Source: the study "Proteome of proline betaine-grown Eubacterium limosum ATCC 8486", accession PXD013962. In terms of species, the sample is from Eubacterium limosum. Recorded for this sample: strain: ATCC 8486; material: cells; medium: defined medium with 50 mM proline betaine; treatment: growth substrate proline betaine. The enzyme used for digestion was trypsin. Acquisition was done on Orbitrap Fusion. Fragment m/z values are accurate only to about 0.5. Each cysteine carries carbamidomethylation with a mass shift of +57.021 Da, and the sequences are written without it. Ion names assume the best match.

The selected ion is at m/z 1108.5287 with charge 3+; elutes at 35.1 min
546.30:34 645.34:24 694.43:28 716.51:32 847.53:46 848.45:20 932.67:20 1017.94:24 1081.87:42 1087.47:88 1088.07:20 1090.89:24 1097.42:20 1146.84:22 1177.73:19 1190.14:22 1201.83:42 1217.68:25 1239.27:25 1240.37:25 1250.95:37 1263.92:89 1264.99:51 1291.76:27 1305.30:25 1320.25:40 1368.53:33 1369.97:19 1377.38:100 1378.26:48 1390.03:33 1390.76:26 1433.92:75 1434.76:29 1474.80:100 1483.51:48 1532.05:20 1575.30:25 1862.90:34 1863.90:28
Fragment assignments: 546.30 (y4) | 645.34 (y5 +V) | 716.51 (y6 +A) | 847.53 (y7 +M) | 1177.73 (y10 +CAV) | 1291.76 (y11 +N) | 1862.90 (y16) | 1146.84 (y21 2+) | 1263.92 (y23 2+ +PH) | 1320.25 (y24 2+ +I) | 1377.38 (y25 2+ +N) | 1433.92 (y26 2+ +I) | 1483.51 (y27 2+ +V) | 1239.27 (b23 2+) | 1390.03 (b26 2+ +MAV) | 1575.30 (b29 2+ +EEL) | 848.45 (y7 isotope) | 1863.90 (y16 isotope)
First choice: M(ox)PNVINIPHLGASTPESEENCAVMAVEELR
P(correct): 0.99
Modifications: oxidation on M1 | Elemental formula: C139H227N39O49S3 | Monoisotopic mass: 3322.5632 Da | Share of listed intensity explained: 48% | Bonds covered: 14 of 29 | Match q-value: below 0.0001 | Observed mass: 3322.564 Da | Residues whose order the peaks leave open: M1-N3, P8-H9, L10-T14, P15-E19, C21-V23, E27-L29